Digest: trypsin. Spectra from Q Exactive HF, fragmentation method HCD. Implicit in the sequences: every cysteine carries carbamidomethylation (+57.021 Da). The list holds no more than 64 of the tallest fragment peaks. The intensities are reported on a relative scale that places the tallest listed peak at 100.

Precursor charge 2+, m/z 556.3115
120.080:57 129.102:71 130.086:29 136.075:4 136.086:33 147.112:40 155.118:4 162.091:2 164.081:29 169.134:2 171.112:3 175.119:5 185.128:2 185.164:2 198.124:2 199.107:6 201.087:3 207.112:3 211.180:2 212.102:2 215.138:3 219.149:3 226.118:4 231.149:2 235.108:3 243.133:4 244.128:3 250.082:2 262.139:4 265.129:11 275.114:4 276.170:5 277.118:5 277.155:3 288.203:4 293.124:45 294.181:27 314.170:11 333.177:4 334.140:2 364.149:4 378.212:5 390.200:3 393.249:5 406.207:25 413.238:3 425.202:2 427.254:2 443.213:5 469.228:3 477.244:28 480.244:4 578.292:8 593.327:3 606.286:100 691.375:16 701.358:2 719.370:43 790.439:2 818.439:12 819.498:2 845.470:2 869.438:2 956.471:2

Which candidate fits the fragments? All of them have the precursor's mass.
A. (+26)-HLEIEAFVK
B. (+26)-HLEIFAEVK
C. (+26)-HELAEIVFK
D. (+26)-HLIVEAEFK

Choice C ((+26)-HELAEIVFK).

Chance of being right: 90%
Ion assignments:
- 147.112: y1
- 294.181: y2
- 393.249: y3
- 819.498: y7
- 164.081: b1
- 293.124: b2
- 406.207: b3
- 477.244: b4
- 606.286: b5
- 719.370: b6
- 818.439: b7
- 129.102: y1-H2O
- 130.086: y1-NH3
- 276.170: y2-H2O
- 277.155: y2-NH3
- 275.114: b2-H2O
- 701.358: b6-H2O
- 136.086: a1
- 265.129: a2
- 378.212: a3
- 578.292: a5
- 691.375: a6
- 790.439: a7
- 185.128: int LA
- 201.087: int AE
- 215.138: int EL-CO
- 243.133: int EL
- 314.170: int ELA
- 413.238: int AEIV
- 427.254: int LAEI
- 443.213: int ELAE
- 120.080: Imm-F